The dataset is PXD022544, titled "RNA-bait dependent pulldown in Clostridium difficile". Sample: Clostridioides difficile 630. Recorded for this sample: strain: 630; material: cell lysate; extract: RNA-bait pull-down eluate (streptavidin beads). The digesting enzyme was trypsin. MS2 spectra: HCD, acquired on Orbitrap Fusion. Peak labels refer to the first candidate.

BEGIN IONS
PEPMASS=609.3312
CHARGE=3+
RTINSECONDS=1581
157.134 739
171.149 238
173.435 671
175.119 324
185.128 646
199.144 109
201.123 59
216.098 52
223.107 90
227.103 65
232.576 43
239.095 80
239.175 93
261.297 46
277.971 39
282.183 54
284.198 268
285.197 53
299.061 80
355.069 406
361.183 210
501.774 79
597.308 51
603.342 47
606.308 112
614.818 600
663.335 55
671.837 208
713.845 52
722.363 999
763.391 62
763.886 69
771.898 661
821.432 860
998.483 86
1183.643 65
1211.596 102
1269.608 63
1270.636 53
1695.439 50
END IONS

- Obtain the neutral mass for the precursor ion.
  Applying (m/z − 1.00728) × 3 yields 1824.972 Da.

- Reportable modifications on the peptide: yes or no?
  No, none.

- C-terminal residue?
  R, arginine.

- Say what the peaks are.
  y1+ = 175.119, y3+ = 361.183, y9++ = 501.774, y11++ = 614.818, y12++ = 671.837, y13++ = 722.363, y14++ = 771.898, y15++ = 821.432, b2+ = 185.128, b3+ = 284.198, y11-NH3+ = 1211.596, y11-NH3++ = 606.308, y13-NH3++ = 713.845, y14-NH3++ = 763.391, a2+ = 157.134, VV-CO internal = 171.149, VV internal = 199.144, VT internal = 201.123, TN internal = 216.098, PE internal = 227.103, y14-NH3++ isotope = 763.886

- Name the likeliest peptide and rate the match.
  {"AIVVTNPEISAVRDADR": "near certain"}

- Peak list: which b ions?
  b2 and b3.